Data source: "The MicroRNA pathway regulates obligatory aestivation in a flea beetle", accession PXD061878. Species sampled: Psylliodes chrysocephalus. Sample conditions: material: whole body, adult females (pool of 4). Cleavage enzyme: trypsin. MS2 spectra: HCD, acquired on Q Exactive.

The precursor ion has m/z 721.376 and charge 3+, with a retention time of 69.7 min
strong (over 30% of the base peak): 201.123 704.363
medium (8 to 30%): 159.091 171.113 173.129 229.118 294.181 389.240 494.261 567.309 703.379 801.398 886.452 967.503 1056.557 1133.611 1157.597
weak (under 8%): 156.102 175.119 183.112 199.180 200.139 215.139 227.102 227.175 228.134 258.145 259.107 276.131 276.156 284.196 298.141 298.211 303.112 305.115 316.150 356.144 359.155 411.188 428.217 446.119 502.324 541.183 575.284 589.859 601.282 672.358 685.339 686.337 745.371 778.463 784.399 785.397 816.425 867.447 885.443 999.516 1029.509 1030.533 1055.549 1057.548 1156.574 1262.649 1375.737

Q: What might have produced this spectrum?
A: DISIDDKLEPEEYLIIEK
P(correct): 0.99

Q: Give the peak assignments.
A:
m/z 276.156: y2
m/z 389.240: y3
m/z 502.324: y4
m/z 1133.611: y9
m/z 567.309: y9(2+)
m/z 1262.649: y10
m/z 1375.737: y11
m/z 867.447: y14(2+)
m/z 967.503: y16(2+)
m/z 229.118: b2
m/z 316.150: b3
m/z 1029.509: b9
m/z 258.145: y2-H2O
m/z 298.141: b3-H2O
m/z 201.123: a2
m/z 199.180: int. LI-CO
m/z 227.102: int. EP
m/z 227.175: int. LI
m/z 356.144: int. EPE
m/z 359.155: int. DDK

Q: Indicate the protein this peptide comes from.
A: CHK kinase-like domain-containing protein (PSYICH_LOCUS1217, A0A9P0CJB1), residues 790 to 807.

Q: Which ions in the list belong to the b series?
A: b2, b3 and b9.

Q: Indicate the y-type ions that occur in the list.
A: y2, y3, y4, y9, y10, y11, y14 and y16.